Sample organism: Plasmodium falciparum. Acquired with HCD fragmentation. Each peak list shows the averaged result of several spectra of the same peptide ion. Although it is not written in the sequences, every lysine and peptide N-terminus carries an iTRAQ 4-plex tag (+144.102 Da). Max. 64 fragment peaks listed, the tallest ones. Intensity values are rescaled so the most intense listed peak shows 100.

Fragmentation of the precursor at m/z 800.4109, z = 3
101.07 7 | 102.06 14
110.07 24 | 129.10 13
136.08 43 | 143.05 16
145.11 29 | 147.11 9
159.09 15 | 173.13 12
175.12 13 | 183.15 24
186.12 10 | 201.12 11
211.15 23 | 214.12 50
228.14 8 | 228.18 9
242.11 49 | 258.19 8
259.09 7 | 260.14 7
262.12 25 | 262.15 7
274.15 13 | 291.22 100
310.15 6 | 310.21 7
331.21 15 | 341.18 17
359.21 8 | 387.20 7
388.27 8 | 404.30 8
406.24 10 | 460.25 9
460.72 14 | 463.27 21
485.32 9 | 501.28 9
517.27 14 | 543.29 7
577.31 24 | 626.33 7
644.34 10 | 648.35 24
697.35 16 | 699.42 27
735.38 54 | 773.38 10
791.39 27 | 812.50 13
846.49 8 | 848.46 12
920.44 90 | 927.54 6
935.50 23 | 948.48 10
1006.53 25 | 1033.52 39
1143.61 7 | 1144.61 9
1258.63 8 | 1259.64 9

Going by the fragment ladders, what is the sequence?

Precursor (3+) at m/z 800.4109: neutral mass 2398.211 Da.

y ladder, starting at 19.018 for water plus a proton, read from the C-terminus:
y1 291.22: +272.20 = K(+144.10)
y2 406.24: +115.02 = D
y3 463.27: +57.03 = G
y4 577.31: +114.04 = N
y5 648.35: +71.04 = A
y6 735.38: +87.03 = S
y7 848.46: +113.08 = L/I
y8 935.50: +87.04 = S
y9 1006.53: +71.03 = A
From the last y ion to the whole peptide (MH+): 1392.69 = a gap, left open

b ladder, read from the N-terminal end, beginning with a proton (1.007):
b1 260.14: +259.13 = D with the terminal +144.10
b2 359.21: +99.07 = V
b3 460.25: +101.04 = T
b ion 791.39: +331.14 = a gap, left open
b ion 920.44: +129.05 = E
b ion 1033.52: +113.08 = L/I

b 1033.52 plus y 1006.53 differs from the neutral mass plus two protons by 360.18 = a gap, left open

These singly charged ions give only part of the sequence: DVT<gap 331.14>EL<gap 360.18>ASLSANGDK. Each L may be isoleucine.

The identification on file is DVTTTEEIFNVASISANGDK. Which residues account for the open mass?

331.14 = TTE (calculated 331.138)
360.18 = FNV (calculated 360.180)
The peptide's calculated mass is 2398.211 Da.

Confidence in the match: confident
Fragment annotation: imm(E) (102.06), tag ion (145.11), internal VT-CO (173.13), internal NV-CO (186.12), internal VT (201.12), internal NV (214.12), internal EE (259.09), b1 (260.14), internal FN (262.12), y1 (291.22), a2 (331.21), b2 (359.21), y2 (406.24), b3 (460.25), y3 (463.27), b4-H2O (543.29), y4 (577.31), b5-H2O (644.34), y5 (648.35), y6 (735.38), b6-H2O (773.38), b6 (791.39), y7 (848.46), b7 (920.44), y8 (935.50), y9 (1006.53), b8 (1033.52)